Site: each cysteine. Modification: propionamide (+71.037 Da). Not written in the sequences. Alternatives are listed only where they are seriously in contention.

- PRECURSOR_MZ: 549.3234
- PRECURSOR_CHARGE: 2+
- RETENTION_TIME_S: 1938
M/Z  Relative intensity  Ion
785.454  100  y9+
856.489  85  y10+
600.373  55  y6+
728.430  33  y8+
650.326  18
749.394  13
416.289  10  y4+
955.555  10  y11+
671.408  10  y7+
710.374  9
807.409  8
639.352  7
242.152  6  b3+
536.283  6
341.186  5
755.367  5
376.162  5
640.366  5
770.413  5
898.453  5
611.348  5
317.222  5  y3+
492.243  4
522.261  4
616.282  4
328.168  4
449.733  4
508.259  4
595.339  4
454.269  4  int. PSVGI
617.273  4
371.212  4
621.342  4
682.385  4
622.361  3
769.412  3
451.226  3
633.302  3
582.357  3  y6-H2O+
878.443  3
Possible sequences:
#1 AAVAGGAPSVGIK (0.99)
Mods: none; Error: +7.5 ppm; Explained intensity: 67%; Bonds covered: 8 of 12; Protein match: Proteasome subunit alpha type-2 (PSMA2, P25787); Location: 27-39; Species: Homo sapiens; Precursor neutral mass: 1096.632 Da; Stretches of unproven order: P8-S9, G11-K13

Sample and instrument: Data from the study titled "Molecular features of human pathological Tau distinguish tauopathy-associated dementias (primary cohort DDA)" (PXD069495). In terms of species, the sample is from Homo sapiens. Sample details: material: cerebral cortex; clinical group: Alzheimer disease; extract: sarkosyl-insoluble fraction. Protease: trypsin. MS/MS acquired on timsTOF Pro.